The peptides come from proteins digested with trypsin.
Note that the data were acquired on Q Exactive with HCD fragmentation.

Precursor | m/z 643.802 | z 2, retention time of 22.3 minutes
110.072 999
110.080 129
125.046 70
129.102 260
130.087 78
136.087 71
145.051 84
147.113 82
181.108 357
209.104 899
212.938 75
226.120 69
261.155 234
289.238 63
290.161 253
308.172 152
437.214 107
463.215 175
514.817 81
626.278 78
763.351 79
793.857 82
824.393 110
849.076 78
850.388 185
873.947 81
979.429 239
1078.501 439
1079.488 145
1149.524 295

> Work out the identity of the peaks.
* 147.113 = y1 +K
* 261.155 = y2 +N
* 463.215 = y4 +SD
* 763.351 = y7 +TAQ
* 850.388 = y8 +S
* 979.429 = y9 +E
* 1078.501 = y10 +V
* 1149.524 = y11 +A
* 209.104 = b2 +HA
* 308.172 = b3 +V
* 437.214 = b4 +E
* 824.393 = b8
* 129.102 = y1-H2O
* 130.087 = y1-NH3
* 290.161 = b3-H2O
* 181.108 = a2
* 110.072 = H immonium

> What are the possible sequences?
HAVESTAQSDNK - 0.99

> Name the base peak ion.
At m/z 110.072: H immonium, corresponding to the immonium ion of histidine.

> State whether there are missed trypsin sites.
No site was missed.